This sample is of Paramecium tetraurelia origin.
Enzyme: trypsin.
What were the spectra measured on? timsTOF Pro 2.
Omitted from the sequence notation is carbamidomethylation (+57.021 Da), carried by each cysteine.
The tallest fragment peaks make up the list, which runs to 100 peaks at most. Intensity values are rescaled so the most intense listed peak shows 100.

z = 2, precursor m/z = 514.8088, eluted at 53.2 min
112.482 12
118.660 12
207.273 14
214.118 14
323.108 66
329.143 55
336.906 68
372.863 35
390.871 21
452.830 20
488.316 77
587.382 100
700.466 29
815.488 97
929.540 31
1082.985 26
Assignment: VNDLVLSIR
Conf.: almost certain, 99%
PTMs: none
Theoretical neutral mass: 1027.6026 Da
Backbone bonds with an ion: 5 of 8
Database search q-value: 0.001
Organism: Paramecium tetraurelia
Observed mass: 1027.603 Da
Order not shown by the fragments: L6-R9
Assignments:
* 214.118 = b2
* 329.143 = b3
* 488.316 = y4
* 587.382 = y5
* 700.466 = y6
* 815.488 = y7
* 929.540 = y8